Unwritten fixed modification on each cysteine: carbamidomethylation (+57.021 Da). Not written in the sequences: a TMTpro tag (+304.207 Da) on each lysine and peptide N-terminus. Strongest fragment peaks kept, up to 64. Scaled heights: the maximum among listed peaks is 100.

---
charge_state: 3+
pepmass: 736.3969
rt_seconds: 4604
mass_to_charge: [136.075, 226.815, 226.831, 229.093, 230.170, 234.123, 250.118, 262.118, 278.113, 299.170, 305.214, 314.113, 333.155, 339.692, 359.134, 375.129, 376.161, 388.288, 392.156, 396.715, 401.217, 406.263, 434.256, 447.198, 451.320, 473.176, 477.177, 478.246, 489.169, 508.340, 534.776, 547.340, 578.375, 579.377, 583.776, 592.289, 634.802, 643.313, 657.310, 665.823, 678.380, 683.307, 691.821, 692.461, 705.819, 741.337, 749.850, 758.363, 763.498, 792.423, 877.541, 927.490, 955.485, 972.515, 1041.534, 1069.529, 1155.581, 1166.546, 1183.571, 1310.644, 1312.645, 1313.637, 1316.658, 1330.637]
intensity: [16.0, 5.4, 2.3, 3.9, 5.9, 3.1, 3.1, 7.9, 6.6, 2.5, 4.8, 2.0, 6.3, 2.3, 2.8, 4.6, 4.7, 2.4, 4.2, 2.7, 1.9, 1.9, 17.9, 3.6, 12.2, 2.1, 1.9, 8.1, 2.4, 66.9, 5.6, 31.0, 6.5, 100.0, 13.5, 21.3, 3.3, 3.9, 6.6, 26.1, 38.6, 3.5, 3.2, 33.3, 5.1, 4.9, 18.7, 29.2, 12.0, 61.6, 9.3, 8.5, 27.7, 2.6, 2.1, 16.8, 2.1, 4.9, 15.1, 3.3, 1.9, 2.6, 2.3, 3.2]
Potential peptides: {"ELMNYNNFNAIAGK": "99%"}
Precursor mass error: -0.6 ppm
Intensity explained: 72%
Cleavages seen: 13 of 13
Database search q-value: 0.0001
Source protein: Uncharacterized protein (Bd2058, Q6MLF3)
Location: 151-164
Species: Bdellovibrio bacteriovorus
Neutral mass: 2206.169 Da
Labelled peaks: {"y3": 579.377, "y2": 508.340, "b4": 792.423, "b3": 678.380, "y4": 692.461, "b2": 547.340, "b5": 955.485, "b1": 434.256, "b6": 1069.529, "imm Y": 136.075, "b7": 1183.571, "y1": 451.320, "y5": 763.498, "y6": 877.541, "a5": 927.490, "internal NF": 262.118, "internal NY": 278.113, "internal FNA": 333.155, "b7-NH3": 1166.546, "whole tag": 305.214, "internal NNF": 376.161, "internal NYN": 392.156, "internal NN": 229.093, "internal NFNA": 447.198, "b8": 1330.637, "internal NF-CO": 234.123, "internal NY-CO": 250.118, "internal NAI": 299.170, "a6": 1041.534, "a7": 1155.581, "a1": 406.263}

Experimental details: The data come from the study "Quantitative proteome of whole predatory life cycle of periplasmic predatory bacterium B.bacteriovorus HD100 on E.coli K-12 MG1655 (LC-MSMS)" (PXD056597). Sampled organism(s): Bdellovibrio bacteriovorus HD100. Sample conditions: strain: HD100 and K-12 MG1655; material: cell pellet; genotype: wild type; medium: Ca/HEPES buffer. Digestion enzyme: trypsin. Spectra were acquired on Orbitrap Fusion Lumos.